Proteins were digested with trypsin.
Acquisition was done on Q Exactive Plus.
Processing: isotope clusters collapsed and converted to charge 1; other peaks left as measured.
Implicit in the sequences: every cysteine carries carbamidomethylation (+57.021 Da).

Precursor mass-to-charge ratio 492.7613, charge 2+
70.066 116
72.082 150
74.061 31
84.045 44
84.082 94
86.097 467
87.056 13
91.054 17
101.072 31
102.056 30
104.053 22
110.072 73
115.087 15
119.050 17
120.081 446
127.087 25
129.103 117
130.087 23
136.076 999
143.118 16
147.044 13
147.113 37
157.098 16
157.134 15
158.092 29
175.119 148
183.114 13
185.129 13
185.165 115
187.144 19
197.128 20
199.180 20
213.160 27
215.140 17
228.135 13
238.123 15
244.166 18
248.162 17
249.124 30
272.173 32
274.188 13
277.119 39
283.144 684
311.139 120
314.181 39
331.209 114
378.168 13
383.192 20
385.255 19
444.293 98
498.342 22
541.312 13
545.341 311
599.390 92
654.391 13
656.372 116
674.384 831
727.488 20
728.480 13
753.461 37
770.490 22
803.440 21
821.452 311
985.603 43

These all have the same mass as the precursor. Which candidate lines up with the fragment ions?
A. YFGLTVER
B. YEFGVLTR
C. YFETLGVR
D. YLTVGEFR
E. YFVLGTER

Choose C, YFETLGVR.

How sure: almost certain
Peaks accounted for: 72.08 [imm(V)]; 74.06 [imm(T)]; 84.05 [imm(E-18)]; 86.10 [imm(L/I)]; 102.06 [imm(E)]; 120.08 [imm(F)]; 129.10 [int. GV-28]; 136.08 [imm(Y)]; 157.10 [int. GV]; 158.09 [y1-17]; 175.12 [y1]; 187.14 [int. TL-28]; 197.13 [int. TL-18]; 215.14 [int. TL]; 249.12 [int. FE-28]; 274.19 [y2]; 277.12 [int. FE]; 283.14 [a2]; 311.14 [b2]; 314.18 [y3-17]; 331.21 [y3]; 378.17 [int. FET]; 444.29 [y4]; 545.34 [y5]; 656.37 [y6-18]; 674.38 [y6]; 803.44 [y7-18]; 821.45 [y7]